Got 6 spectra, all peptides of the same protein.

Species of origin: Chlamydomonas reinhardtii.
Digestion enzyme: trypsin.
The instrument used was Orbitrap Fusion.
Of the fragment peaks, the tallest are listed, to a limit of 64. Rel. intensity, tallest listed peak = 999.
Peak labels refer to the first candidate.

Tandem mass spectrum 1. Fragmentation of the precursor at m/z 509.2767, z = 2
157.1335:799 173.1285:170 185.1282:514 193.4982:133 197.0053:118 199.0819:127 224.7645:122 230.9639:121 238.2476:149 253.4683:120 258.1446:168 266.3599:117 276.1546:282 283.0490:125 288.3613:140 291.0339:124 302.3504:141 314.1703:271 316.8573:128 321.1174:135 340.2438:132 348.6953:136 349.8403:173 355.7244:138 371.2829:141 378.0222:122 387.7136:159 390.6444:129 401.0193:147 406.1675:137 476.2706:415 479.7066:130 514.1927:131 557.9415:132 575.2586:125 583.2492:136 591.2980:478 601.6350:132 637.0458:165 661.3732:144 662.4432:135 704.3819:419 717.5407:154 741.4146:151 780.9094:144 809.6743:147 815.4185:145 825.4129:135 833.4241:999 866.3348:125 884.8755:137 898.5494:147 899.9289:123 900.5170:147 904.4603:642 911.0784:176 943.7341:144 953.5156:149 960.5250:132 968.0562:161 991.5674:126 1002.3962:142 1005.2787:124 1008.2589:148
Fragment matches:
276.1546 → y2 +EK
476.2706 → y4 +SL
591.2980 → y5 +D
704.3819 → y6 +L
833.4241 → y7 +E
904.4603 → y8 +A
185.1282 → b2 +LA
314.1703 → b3 +E
258.1446 → y2-H2O
815.4185 → y7-H2O
157.1335 → a2
Suggested sequence: LAELDSLEK
Match probability: 0.99

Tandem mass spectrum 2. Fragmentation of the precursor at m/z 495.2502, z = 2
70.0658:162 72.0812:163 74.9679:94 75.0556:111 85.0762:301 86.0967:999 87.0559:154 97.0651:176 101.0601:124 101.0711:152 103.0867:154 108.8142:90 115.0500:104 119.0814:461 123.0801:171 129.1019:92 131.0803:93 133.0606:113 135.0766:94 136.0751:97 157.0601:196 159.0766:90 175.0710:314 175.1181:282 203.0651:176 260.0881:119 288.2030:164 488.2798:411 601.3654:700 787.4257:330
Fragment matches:
175.1181 → y1 +R
288.2030 → y2 +L
488.2798 → y4 +AE
601.3654 → y5 +L
787.4257 → y7 +GE
203.0651 → b2 +SD
260.0881 → b3 +G
175.0710 → a2
86.0967 → imm(L/I)
Suggested sequence: SDGELAELR
Match probability: 0.99

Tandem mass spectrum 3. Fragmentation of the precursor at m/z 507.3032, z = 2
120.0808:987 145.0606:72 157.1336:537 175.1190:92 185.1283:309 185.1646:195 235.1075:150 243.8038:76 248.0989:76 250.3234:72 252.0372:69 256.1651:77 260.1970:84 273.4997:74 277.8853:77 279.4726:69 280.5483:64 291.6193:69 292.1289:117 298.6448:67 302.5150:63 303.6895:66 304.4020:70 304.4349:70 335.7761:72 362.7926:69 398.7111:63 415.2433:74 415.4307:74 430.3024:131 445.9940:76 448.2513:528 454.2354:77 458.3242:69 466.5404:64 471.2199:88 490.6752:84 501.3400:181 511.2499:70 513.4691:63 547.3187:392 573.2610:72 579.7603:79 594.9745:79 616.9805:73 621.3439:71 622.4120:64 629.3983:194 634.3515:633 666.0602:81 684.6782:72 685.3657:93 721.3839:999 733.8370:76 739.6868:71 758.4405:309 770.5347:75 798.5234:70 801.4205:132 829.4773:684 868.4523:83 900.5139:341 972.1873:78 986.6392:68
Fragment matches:
260.1970 → y2 +IK
430.3024 → y4 +AV
501.3400 → y5 +A
629.3983 → y6 +Q
758.4405 → y7 +E
829.4773 → y8 +A
415.2433 → y8²⁺
900.5139 → y9 +A
185.1283 → b2 +LA
256.1651 → b3 +A
157.1336 → a2
Suggested sequence: LAAEQAAVIK
Match probability: 0.99

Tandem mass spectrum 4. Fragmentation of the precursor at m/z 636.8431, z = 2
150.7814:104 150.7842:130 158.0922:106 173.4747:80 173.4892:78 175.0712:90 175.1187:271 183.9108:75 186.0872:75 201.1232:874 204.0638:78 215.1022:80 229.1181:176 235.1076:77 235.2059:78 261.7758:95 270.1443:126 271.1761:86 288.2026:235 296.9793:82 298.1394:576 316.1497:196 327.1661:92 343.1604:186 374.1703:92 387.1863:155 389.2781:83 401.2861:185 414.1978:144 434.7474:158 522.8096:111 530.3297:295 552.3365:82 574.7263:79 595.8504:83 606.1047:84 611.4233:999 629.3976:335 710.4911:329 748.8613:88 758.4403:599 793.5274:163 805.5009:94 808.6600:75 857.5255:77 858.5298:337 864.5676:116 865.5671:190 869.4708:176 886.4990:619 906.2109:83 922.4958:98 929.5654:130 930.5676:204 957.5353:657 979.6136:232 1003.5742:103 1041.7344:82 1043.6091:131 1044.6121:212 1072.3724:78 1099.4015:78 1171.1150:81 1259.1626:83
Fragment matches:
175.1187 → y1 +R
288.2026 → y2 +L
401.2861 → y3 +I
530.3297 → y4 +E
629.3976 → y5 +V
758.4403 → y6 +E
886.4990 → y7 +Q
957.5353 → y8 +A
316.1497 → b3 +DSL
387.1863 → b4 +A
158.0922 → y1-NH3
271.1761 → y2-NH3
869.4708 → y7-NH3
434.7474 → y7-H2O²⁺
298.1394 → b3-H2O
175.0712 → a2
Suggested sequence: DSLAQEVEILR
Match probability: 0.99

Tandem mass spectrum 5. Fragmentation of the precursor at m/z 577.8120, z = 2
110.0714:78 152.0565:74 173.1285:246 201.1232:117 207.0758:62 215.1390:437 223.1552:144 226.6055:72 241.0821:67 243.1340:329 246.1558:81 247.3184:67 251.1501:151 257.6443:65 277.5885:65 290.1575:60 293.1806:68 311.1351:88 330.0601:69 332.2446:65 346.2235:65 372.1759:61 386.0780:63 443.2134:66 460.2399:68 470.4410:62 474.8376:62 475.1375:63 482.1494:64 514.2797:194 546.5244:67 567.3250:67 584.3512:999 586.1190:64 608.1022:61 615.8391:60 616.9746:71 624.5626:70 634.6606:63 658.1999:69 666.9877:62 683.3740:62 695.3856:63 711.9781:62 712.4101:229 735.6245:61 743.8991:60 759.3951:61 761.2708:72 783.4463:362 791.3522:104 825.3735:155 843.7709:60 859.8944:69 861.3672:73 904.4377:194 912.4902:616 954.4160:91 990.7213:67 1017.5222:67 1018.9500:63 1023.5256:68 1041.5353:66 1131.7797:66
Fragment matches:
246.1558 → y2 +AR
584.3512 → y5 +PQL
712.4101 → y6 +Q
783.4463 → y7 +A
912.4902 → y8 +E
1041.5353 → y9 +E
243.1340 → b2 +LE
372.1759 → b3 +E
443.2134 → b4 +A
567.3250 → y5-NH3
695.3856 → y6-NH3
1023.5256 → y9-H2O
215.1390 → a2
Suggested sequence: LEEAQPQLAR
Match probability: 0.99

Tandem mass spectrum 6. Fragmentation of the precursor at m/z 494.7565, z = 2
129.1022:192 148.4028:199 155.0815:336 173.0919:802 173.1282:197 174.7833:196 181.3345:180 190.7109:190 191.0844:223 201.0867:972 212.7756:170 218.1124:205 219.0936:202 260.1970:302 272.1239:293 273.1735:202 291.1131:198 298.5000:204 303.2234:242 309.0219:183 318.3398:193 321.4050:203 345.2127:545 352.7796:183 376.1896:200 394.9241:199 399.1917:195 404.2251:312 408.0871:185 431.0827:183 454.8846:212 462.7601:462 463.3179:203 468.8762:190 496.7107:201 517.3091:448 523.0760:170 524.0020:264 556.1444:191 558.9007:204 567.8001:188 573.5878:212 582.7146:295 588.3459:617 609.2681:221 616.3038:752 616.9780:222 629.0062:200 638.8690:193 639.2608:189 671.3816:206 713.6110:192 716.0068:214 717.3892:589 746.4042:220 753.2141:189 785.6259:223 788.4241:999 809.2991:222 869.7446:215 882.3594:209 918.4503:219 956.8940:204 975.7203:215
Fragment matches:
404.2251 → y3 +QTR
517.3091 → y4 +L
588.3459 → y5 +A
717.3892 → y6 +E
788.4241 → y7 +A
201.0867 → b2 +AE
272.1239 → b3 +A
173.0919 → a2
Suggested sequence: AEAEALQTR
Match probability: 0.99

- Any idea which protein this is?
  Uncharacterized protein (CHLRE_17g720450v5, A0A2K3CQA7).

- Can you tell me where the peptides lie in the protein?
  LEEAQPQLAR (132-141), LAELDSLEK (142-150), DSLAQEVEILR (383-393), LAAEQAAVIK (574-583), SDGELAELR (622-630), AEAEALQTR (884-892).

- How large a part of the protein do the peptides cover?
  6% (58 of 996 residues).